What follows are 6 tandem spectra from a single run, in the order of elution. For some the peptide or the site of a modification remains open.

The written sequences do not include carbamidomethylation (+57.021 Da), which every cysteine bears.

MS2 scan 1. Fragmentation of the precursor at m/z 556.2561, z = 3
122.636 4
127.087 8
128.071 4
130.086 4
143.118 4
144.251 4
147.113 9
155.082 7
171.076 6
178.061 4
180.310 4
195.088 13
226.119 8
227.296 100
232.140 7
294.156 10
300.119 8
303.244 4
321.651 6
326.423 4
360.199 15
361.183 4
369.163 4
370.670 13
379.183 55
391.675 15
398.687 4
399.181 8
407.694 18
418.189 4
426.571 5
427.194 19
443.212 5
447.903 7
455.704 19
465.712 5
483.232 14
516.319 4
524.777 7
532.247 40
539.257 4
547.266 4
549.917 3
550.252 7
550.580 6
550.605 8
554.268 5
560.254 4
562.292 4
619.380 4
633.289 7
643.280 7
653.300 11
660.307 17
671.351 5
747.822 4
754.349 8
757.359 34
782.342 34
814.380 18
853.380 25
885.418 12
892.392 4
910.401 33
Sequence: GPRGDP(+15.99)GEAGPQGDQGR, 0.75
Neutral mass: 1665.746 Da
Peaks accounted for: 232.14 -> y2 | 360.20 -> y3 | 532.25 -> y5 | 660.31 -> y6 | 757.36 -> y7 | 379.18 -> y7²⁺ | 814.38 -> y8 | 407.69 -> y8²⁺ | 885.42 -> y9 | 443.21 -> y9²⁺ | 155.08 -> b2 | 483.23 -> b5 | 653.30 -> b7 | 782.34 -> b8 | 391.68 -> b8²⁺ | 853.38 -> b9 | 427.19 -> b9²⁺ | 910.40 -> b10 | 455.70 -> b10²⁺ | 643.28 -> y6-NH3 | 321.65 -> y6-H2O²⁺ | 370.67 -> y7-NH3²⁺ | 398.69 -> y8-H2O²⁺ | 399.18 -> y8-NH3²⁺ | 294.16 -> b3-NH3 | 418.19 -> b9-H2O²⁺ | 892.39 -> b10-H2O | 127.09 -> a2 | 754.35 -> a8 | 550.25 -> parent-H2O³⁺ | 550.58 -> parent-NH3³⁺ | 171.08 -> internal P(+15.99)G | 226.12 -> internal PQ | 300.12 -> internal P(+15.99)GE | 539.26 -> internal PRGDP(+15.99)

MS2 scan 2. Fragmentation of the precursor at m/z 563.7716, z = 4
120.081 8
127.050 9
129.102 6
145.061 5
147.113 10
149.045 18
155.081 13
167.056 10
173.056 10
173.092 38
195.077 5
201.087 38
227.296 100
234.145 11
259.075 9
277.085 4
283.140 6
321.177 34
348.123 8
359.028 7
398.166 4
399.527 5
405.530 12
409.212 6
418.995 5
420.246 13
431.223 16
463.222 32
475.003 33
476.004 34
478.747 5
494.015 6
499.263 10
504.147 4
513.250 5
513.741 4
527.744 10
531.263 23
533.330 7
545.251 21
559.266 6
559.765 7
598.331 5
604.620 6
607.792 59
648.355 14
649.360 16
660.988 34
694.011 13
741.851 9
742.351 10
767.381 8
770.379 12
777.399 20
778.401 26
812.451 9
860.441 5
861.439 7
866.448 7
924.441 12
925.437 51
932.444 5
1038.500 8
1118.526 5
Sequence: GDVGIRGDPGNPGQDSQERGP(+15.99)K, 0.35
Neutral mass: 2251.057 Da
Peaks accounted for: 147.11 -> y1 | 409.21 -> y7²⁺ | 932.44 -> y8 | 559.27 -> y10²⁺ | 607.79 -> y11²⁺ | 405.53 -> y11³⁺ | 741.85 -> y14²⁺ | 660.99 -> y19³⁺ | 694.01 -> y20³⁺ | 173.06 -> b2 | 598.33 -> b6 | 770.38 -> b8 | 1038.50 -> b11 | 129.10 -> y1-H2O | 1118.53 -> b12-NH3 | 559.77 -> b12-NH3²⁺ | 145.06 -> a2 | 283.14 -> internal PGQ | 398.17 -> internal PGQD | 742.35 -> y14²⁺ M+1

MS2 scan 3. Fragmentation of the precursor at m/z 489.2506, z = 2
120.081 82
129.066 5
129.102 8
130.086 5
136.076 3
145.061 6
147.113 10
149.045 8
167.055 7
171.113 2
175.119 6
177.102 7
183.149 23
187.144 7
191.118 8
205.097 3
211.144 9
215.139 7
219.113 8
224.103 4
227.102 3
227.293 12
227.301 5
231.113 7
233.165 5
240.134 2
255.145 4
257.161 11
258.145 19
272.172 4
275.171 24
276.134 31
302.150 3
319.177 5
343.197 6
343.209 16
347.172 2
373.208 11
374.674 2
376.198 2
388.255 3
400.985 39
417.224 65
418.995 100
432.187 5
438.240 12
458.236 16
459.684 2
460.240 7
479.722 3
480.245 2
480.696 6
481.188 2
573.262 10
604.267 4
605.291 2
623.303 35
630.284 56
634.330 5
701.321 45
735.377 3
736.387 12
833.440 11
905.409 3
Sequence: unassigned
Neutral mass: 976.487 Da

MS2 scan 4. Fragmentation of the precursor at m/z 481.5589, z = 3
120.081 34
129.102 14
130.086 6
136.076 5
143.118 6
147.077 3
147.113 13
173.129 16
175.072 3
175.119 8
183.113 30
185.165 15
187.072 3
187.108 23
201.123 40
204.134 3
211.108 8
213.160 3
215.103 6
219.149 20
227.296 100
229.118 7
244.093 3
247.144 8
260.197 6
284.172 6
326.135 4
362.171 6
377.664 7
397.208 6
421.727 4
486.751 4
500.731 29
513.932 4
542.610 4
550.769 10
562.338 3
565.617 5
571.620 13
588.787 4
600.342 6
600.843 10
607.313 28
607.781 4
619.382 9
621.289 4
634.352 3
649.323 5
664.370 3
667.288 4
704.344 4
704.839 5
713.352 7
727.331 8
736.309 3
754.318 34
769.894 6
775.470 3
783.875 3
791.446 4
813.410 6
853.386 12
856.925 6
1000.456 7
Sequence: EVDVFVSM(+31.99)GYHK, 0.90
Matched intensity: 36%
Neutral mass: 1441.655 Da
Peaks accounted for: 147.11 -> y1 | 284.17 -> y2 | 667.29 -> y5 | 754.32 -> y6 | 377.66 -> y6²⁺ | 853.39 -> y7 | 1000.46 -> y8 | 500.73 -> y8²⁺ | 607.78 -> y10²⁺ | 229.12 -> b2 | 129.10 -> y1-H2O | 130.09 -> y1-NH3 | 736.31 -> y6-H2O | 211.11 -> b2-H2O | 326.14 -> b3-H2O | 201.12 -> a2 | 362.17 -> internal DVF | 120.08 -> immonium F | 136.08 -> immonium Y

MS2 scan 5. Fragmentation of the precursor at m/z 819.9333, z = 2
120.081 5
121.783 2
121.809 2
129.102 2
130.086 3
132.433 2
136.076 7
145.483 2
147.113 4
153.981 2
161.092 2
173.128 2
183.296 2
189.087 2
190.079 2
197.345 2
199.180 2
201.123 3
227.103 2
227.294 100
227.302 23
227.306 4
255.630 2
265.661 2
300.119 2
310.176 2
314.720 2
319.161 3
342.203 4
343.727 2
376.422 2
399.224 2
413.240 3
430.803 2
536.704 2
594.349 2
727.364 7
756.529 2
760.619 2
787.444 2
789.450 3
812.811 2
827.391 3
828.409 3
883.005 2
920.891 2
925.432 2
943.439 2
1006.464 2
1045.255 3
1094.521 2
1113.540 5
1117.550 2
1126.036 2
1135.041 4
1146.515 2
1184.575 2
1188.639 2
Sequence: ILDIAGLDTPPDVDGK, 0.90
Matched intensity: 15%
Neutral mass: 1637.852 Da
Peaks accounted for: 147.11 -> y1 | 319.16 -> y3 | 727.36 -> y7 | 828.41 -> y8 | 943.44 -> y9 | 1113.54 -> y11 | 1184.58 -> y12 | 342.20 -> b3 | 129.10 -> y1-H2O | 130.09 -> y1-NH3 | 925.43 -> y9-H2O | 199.18 -> a2

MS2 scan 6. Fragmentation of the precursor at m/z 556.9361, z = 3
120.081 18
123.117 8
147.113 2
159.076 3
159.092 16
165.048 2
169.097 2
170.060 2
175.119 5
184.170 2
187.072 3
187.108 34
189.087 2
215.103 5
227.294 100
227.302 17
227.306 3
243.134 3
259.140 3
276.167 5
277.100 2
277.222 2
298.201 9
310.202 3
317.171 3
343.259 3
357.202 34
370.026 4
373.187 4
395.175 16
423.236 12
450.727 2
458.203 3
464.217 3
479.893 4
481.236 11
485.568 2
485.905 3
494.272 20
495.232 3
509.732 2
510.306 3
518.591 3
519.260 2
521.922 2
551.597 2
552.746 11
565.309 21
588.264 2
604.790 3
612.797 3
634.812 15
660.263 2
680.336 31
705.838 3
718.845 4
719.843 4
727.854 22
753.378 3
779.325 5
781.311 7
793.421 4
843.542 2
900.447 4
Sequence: DVWGIEGPIDAAFTR with a sodium ion in place of a proton (+21.982 Da); the site is not settled, 0.90
Neutral mass: 1667.786 Da
Peaks accounted for: 175.12 -> y1 | 276.17 -> y2 | 423.24 -> y3 | 494.27 -> y4 | 565.31 -> y5 | 680.34 -> y6 | 793.42 -> y7 | 634.81 -> y12²⁺ | 727.85 -> y13²⁺ | 215.10 -> b2 | 458.20 -> b4 | 259.14 -> y2-NH3 | 718.85 -> y13-H2O²⁺ | 187.11 -> a2 | 373.19 -> a3 | 159.08 -> internal DA-CO | 187.07 -> internal DA | 120.08 -> immonium F | 159.09 -> immonium W

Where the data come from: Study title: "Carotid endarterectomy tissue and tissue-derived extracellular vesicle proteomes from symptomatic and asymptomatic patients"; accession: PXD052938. In terms of species, the sample is from Homo sapiens. Carotid endarterectomy specimens from symptomatic and asymptomatic patients were dissected into the maximally diseased plaque zone and adjacent marginal zones. Extracellular vesicles were isolated from each region and profiled by label-free proteomics alongside a subset of intact tissues. The aim is to see how the plaque vesicle proteome differs by symptom status and tissue region. Proteins were proteolysed with trypsin. MS instrument: Orbitrap Exploris 480 | fragmentation: HCD.